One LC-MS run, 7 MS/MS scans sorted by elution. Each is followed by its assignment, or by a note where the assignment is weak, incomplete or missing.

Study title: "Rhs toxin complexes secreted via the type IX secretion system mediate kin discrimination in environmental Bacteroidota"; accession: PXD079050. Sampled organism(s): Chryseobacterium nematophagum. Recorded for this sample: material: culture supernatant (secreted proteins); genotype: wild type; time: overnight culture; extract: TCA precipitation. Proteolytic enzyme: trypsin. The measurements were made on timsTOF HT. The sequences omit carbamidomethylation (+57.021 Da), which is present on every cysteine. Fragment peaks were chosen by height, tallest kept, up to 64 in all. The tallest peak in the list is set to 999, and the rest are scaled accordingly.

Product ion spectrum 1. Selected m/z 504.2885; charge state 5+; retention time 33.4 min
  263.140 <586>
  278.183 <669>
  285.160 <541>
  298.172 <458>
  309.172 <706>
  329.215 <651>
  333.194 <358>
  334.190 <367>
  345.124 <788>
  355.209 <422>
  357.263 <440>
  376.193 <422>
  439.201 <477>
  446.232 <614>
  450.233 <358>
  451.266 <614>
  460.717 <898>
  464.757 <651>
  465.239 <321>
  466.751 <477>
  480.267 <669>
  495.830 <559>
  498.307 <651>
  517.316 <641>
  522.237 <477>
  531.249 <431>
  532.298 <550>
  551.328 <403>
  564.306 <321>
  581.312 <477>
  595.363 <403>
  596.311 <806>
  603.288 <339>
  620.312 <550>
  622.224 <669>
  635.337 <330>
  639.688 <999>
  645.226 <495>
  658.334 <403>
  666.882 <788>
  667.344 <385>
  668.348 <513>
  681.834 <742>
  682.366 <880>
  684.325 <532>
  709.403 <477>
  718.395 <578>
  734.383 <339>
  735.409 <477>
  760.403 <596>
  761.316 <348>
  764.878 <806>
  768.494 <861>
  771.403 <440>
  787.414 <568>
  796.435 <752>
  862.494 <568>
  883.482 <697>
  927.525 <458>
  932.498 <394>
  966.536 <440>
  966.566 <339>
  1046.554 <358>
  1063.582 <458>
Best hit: TNIPINSATTLTVKPGLSNPHTIK
Match confidence: highly likely, 90%
Close rivals: none close
Mods: none
Monoisotopic mass: 2516.3962 Da
Annotation: 498.307 y4, 595.363 y5, 709.403 y6, 355.209 y6 2+, 796.435 y7, 966.536 y9, 1063.582 y10, 532.298 y10 2+, 1046.554 y10-NH3

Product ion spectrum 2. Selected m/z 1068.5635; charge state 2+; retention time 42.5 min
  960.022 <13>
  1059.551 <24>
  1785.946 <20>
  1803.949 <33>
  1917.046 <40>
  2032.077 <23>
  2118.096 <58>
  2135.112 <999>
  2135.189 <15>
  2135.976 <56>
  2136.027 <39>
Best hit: LKLTNEEYKEIQNSIINS
Match confidence: about even, 60%
Close rivals: none close
Annotation: 1803.949 b15, 1917.046 b16, 1785.946 b15-H2O, 1059.551 prec-H2O 2+

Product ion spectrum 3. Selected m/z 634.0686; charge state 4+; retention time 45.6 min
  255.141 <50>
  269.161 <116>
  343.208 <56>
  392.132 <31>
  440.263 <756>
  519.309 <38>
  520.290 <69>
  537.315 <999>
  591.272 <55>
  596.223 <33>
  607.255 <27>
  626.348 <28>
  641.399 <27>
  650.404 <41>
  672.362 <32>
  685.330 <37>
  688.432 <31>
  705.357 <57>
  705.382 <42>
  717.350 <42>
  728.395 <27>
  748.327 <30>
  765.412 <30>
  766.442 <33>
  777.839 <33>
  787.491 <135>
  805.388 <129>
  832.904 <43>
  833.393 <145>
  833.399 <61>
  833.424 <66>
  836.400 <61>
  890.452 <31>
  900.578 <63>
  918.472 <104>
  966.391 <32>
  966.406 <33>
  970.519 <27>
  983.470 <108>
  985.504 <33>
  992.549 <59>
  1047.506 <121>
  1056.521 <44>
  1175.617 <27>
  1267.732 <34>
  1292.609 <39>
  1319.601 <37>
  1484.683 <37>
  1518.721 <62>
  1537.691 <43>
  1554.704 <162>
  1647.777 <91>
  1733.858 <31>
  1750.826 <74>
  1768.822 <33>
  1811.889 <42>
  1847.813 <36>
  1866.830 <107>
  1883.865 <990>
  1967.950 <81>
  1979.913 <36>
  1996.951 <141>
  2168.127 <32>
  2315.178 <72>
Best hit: SMFNDNKEIGRFDLTDIPPAPR
Match confidence: highly likely, 90%
Close rivals: none close
Mods: none
Monoisotopic mass: 2532.2431 Da
Annotation: 343.208 y3, 440.263 y4, 537.315 y5, 269.161 y5 2+, 650.404 y6, 2168.127 y19, 2315.178 y20, 966.391 b8, 1292.609 b11, 1554.704 b13, 1768.822 b15, 1883.865 b16, 1996.951 b17, 1047.506 b18 2+, 255.141 y2-NH3, 520.290 y5-NH3, 1537.691 b13-NH3, 1750.826 b15-H2O, 1866.830 b16-NH3, 1979.913 b17-NH3

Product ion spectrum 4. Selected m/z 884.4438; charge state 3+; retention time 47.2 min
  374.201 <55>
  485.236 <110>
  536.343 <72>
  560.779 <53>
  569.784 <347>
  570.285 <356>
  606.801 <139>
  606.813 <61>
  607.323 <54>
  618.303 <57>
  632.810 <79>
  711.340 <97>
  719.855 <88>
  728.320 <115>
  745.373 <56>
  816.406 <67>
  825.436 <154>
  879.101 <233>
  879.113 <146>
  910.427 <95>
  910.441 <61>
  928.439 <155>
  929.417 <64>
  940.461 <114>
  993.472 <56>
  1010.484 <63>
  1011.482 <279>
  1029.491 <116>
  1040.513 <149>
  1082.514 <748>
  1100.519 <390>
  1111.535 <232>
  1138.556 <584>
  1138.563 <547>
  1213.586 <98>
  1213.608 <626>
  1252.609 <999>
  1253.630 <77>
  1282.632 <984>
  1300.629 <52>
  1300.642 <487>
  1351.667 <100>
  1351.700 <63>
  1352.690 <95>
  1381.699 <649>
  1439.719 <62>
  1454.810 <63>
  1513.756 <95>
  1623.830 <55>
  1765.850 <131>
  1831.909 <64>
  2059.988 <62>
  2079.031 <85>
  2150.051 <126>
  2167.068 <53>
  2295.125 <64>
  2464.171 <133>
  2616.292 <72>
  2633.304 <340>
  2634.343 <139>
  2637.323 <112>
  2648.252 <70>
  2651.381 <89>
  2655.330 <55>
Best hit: AVADQAGDTVTAISVNPTDSSDLLYK
Match confidence: almost certain, 99%
Close rivals: none close
Mods: none
Monoisotopic mass: 2650.2974 Da
Annotation: 536.343 y4, 825.436 y7, 940.461 y8, 1138.563 y10, 569.784 y10 2+, 1252.609 y11, 1351.667 y12, 719.855 y13 2+, 2167.068 y21, 2295.125 y22, 485.236 b5, 728.320 b8, 928.439 b10, 1029.491 b11, 1100.519 b12, 1213.608 b13, 1300.642 b14, 1513.756 b16, 560.779 y10-H2O 2+, 618.303 y11-NH3 2+, 711.340 y13-NH3 2+, 2079.031 y20-NH3, 2150.051 y21-NH3, 2464.171 y24-NH3, 910.427 b10-H2O, 1011.482 b11-H2O, 1082.514 b12-H2O, 1282.632 b14-H2O, 1381.699 b15-H2O, 570.285 y10 2+ M+1

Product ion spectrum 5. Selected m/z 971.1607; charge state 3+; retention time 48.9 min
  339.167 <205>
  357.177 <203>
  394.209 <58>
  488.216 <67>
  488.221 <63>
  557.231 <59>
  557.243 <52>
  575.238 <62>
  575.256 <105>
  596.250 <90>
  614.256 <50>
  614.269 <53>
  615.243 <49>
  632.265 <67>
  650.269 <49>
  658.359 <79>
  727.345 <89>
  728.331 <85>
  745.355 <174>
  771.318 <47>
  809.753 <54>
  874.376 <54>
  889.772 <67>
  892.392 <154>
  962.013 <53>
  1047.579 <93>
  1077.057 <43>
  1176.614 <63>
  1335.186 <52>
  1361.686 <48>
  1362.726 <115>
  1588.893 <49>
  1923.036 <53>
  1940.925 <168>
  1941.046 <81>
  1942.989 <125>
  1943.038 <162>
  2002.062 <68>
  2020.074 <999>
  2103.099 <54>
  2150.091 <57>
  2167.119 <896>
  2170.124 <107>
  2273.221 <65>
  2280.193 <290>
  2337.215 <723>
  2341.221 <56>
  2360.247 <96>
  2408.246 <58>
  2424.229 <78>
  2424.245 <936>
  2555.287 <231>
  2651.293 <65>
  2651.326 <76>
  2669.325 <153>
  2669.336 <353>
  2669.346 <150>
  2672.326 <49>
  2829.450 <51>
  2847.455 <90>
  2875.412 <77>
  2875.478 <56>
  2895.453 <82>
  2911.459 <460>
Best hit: EINMSGIM(+15.99)PGNYIISVETQTQTVNKK
Match confidence: highly likely, 90%
Close rivals: none close
Mods: oxidation on M8
Monoisotopic mass: 2910.4467 Da
Annotation: 1047.579 y9, 1176.614 y10, 1362.726 y12, 1588.893 y14, 1923.036 y17, 962.013 y17 2+, 2020.074 y18, 2167.119 y19, 2280.193 y20, 2337.215 y21, 2424.245 y22, 2555.287 y23, 2669.325 y24, 357.177 b3, 488.216 b4, 575.256 b5, 632.265 b6, 745.355 b7, 892.392 b8, 2002.062 y18-H2O, 2103.099 y19-CH4SO, 2150.091 y19-NH3, 2273.221 y21-CH4SO, 2360.247 y22-CH4SO, 2651.326 y24-H2O, 339.167 b3-H2O, 557.243 b5-H2O, 614.256 b6-H2O, 615.243 b6-NH3, 727.345 b7-H2O, 728.331 b7-NH3, 874.376 b8-H2O, 2911.459 prec, 658.359 PGNYII internal

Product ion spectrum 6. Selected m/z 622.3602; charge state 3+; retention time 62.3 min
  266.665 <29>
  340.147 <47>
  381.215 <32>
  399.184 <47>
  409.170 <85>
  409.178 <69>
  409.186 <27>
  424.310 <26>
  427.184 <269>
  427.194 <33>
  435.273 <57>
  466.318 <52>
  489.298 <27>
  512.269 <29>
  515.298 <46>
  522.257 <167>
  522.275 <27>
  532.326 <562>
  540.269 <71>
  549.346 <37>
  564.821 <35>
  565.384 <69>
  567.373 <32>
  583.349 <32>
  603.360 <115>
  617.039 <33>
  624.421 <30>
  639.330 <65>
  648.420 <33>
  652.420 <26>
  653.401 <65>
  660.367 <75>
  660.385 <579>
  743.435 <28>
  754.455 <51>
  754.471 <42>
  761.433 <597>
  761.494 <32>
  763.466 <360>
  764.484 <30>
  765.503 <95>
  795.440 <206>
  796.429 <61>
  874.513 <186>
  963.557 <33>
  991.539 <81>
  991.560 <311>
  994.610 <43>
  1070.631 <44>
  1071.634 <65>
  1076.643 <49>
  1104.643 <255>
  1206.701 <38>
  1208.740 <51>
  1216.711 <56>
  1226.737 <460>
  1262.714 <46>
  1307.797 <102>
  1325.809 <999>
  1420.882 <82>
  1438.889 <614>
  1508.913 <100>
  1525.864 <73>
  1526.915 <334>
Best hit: GLLYVSKMVIPTMKER
Match confidence: about even, 60%
Close rivals: none close
Annotation: 660.367 y11 2+, 991.560 b9, 1104.643 b10, 743.435 b7-H2O

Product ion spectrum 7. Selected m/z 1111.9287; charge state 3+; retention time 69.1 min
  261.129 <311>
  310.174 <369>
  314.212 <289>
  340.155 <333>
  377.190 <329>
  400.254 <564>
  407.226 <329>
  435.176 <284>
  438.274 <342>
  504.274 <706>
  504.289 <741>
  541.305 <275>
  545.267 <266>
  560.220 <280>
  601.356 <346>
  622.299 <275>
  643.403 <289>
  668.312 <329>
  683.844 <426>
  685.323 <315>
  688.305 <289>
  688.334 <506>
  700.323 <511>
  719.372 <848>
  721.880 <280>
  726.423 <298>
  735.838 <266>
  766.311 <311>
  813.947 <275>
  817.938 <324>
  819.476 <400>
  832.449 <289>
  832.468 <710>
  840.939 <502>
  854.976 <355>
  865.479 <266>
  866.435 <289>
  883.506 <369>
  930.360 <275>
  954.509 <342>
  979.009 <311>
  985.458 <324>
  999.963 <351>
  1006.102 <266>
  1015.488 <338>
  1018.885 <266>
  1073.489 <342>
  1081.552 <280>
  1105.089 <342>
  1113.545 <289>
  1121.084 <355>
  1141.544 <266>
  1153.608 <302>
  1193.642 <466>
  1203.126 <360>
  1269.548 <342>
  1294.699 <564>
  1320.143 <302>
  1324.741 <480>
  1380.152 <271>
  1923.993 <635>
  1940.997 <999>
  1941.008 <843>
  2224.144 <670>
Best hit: VYPAEQPVISNIEIATNTVTVYVIGGTPPYK
Match confidence: highly likely, 90%
Close rivals: none close
Mods: none
Monoisotopic mass: 3332.7544 Da
Annotation: 310.174 y2, 407.226 y3, 504.289 y4, 719.372 y7, 832.449 y8, 1193.642 y11, 1294.699 y12, 688.334 b6, 1940.997 b18, 866.435 b8-H2O, 1923.993 b18-NH3